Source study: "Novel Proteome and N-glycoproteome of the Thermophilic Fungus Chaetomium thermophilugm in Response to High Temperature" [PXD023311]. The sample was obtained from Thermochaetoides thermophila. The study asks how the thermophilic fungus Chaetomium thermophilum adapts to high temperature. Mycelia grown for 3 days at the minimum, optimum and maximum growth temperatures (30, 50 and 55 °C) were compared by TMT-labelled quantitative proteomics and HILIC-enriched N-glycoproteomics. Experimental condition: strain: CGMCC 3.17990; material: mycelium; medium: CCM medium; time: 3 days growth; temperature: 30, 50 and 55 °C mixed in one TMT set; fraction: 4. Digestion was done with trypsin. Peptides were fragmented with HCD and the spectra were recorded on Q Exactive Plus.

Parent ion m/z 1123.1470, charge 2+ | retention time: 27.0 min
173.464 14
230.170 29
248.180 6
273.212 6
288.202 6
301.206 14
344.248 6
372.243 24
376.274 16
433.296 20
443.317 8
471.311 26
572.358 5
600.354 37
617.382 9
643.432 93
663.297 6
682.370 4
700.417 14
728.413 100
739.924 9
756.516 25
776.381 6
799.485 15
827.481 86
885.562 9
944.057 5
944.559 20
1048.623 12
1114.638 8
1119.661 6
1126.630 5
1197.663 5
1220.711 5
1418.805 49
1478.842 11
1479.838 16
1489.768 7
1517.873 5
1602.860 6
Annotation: b5 (728.413) | y4 (643.432) | b6 (827.481) | y11 (1418.805) | b4 (600.354) | tag ion (230.170) | b3 (471.311) | y5 (756.516) | b2 (372.243) | y2 (433.296) | y1 (376.274) | a6 (799.485) | a5 (700.417) | b1 (301.206) | y7 (1048.623) | y6 (885.562) | a3 (443.317) | precursor-NH3++ (1114.638) | b12 (1489.768) | y8 (1119.661) | int(PTTAYE) (663.297) | b13 (1602.860) | a2 (344.248) | a1 (273.212) | b10 (1197.663) | y12 (1517.873) | a4 (572.358) | b9 (1126.630) | y9 (1220.711)
Call: (tmt)-AAVEQVPTTAYELPLGK(tmt) [near certain, 99%]
Molecular formula: C97[13C]8H171N21[15N]2O30 | Theoretical neutral mass: 2244.2771 Da | Mass error: +1.0 ppm | Backbone bonds with an ion: 14 of 16 | Protein match: 2-oxoisovalerate dehydrogenase subunit beta, mitochondrial (CTHT_0041430, P9WF02) | Position in protein: 262-278 | Observed mass: 2244.279 Da | Order not fixed by the main ion series: P7-T8, P14-L15